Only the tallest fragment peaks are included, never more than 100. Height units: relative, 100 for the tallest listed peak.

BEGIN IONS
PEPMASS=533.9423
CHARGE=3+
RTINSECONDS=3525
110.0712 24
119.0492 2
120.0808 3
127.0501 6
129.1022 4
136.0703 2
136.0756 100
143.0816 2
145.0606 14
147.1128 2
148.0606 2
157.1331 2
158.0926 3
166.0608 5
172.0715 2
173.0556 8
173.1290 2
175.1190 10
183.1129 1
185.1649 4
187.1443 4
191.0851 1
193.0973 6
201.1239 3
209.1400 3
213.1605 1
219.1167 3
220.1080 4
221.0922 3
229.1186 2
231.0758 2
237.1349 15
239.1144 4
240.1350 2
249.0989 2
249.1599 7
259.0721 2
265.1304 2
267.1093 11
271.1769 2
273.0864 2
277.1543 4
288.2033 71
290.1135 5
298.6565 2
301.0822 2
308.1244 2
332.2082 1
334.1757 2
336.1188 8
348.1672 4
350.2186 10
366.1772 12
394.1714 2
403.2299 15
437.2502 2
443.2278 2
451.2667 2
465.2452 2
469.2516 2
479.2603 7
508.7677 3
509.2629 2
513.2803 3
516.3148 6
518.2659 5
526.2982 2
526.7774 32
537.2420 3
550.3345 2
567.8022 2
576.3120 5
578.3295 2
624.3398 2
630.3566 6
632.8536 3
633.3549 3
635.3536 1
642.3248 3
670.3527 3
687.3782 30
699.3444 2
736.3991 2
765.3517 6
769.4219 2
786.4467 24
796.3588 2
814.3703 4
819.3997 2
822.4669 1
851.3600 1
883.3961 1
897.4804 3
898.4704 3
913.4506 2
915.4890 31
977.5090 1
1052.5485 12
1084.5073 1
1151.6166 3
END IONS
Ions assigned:
ion	m/z
y1	175.1190
y2	288.2033
y3	403.2299
y4	516.3148
y5	630.3566
y6	687.3782
y7	786.4467
y8	915.4890
y9	1052.5485
y9^2+	526.7774
y10	1151.6166
y10^2+	576.3120
y11^2+	632.8536
b2	173.0556
b3	336.1188
b7	814.3703
b10	1084.5073
y1-17	158.0926
y2-17	271.1769
y6-17	670.3527
y7-17	769.4219
y8-18	897.4804
y8-17	898.4704
y9-17^2+	518.2659
y10-17^2+	567.8022
y11-17^2+	624.3398
b7-18	796.3588
a2	145.0606
a3	308.1244
internal GN	172.0715
internal IV-28	185.1649
internal GY-28	193.0973
internal EV-28	201.1239
internal VH-28	209.1400
internal IV	213.1605
internal GY	221.0922
internal EV	229.1186
internal VH	237.1349
internal HE-28	239.1144
internal HE-18	249.0989
internal YI-28	249.1599
internal HE	267.1093
internal YI	277.1543
internal GYI	334.1757
internal VHE-18	348.1672
internal IVH	350.2186
internal VHE	366.1772
internal VHEV	465.2452
internal IVHE	479.2603
internal YIVH	513.2803
H immonium	110.0712
Y immonium	136.0756
y11^2+ isotope	633.3549
Proposed sequence: DGYIVHEVGNIDLR
Est. probability: 99%
Runners-up: n/a
Modified residues: none
Calculated monoisotopic mass: 1598.8053 Da
Error: -0.1 ppm
Intensity explained: 83%
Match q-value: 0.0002
Measured neutral mass: 1598.805 Da
Residues the ladder does not order: D1-G2

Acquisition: Protease used: trypsin. Fragmentation was carried out by HCD, with Orbitrap Exploris 480 as the instrument.